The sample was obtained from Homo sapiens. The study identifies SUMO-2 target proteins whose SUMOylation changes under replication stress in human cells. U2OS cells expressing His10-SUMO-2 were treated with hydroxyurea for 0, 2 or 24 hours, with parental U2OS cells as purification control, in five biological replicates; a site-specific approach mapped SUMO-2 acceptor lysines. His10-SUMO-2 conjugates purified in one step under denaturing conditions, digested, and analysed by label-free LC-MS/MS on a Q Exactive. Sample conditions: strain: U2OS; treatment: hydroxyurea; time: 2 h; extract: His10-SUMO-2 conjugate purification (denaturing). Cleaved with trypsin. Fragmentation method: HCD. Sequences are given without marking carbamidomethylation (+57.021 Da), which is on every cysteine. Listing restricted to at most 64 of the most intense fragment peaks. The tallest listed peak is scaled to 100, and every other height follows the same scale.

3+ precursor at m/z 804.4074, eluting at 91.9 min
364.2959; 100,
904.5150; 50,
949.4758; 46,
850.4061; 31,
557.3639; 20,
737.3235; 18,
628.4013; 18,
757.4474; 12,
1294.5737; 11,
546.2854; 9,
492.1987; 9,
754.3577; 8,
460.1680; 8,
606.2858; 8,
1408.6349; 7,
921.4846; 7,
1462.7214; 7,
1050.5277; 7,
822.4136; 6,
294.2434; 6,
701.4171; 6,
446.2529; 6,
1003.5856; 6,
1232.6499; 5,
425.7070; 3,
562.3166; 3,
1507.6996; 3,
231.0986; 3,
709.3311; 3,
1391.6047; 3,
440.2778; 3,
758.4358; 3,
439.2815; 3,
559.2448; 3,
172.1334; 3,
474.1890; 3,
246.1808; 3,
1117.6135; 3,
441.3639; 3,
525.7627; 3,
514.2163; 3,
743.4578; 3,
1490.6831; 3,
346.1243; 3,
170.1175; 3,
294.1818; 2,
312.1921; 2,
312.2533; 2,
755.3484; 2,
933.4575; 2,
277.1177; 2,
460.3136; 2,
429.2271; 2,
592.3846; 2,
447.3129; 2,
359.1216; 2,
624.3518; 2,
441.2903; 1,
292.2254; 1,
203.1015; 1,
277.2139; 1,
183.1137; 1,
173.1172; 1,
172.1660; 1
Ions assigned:
246.1808,y2 +VK
460.3136,y4 +TI
557.3639,y5 +P
628.4013,y6 +A
757.4474,y7 +E
904.5150,y8 +F
1003.5856,y9 +V
1117.6135,y10 +N
1232.6499,y11 +D
1462.7214,y13 +TE
446.2529,b3 +[Carbamyl]-RFV
606.2858,b4 +C
737.3235,b5 +M
850.4061,b6 +L
425.7070,b6^2
949.4758,b7 +V
1050.5277,b8 +T
525.7627,b8^2
1294.5737,b10 +ED
1408.6349,b11 +N
1507.6996,b12 +V
754.3577,b12^2
429.2271,b3-NH3
1391.6047,b11-NH3
1490.6831,b12-NH3
709.3311,a5
822.4136,a6
921.4846,a7
203.1015,TE-CO internal
231.0986,TE internal
277.1177,FE internal
294.1818,PTI-H2O internal
312.1921,PTI internal
346.1243,TED internal
359.1216,EDN internal
460.1680,TEDN internal
Rank 1: [Carbamyl]-RFVCMLVTEDNVFEAPTIVK
Confidence in the match: 0.99
PTMs: carbamylation on the N-terminus | Theoretical neutral mass: 2410.2025 Da | Precursor mass error: -0.9 ppm | Bond coverage: 15 of 19 | From protein: CD166 antigen (ALCAM, Q13740) | Residues: 110-129 | Taxon: Homo sapiens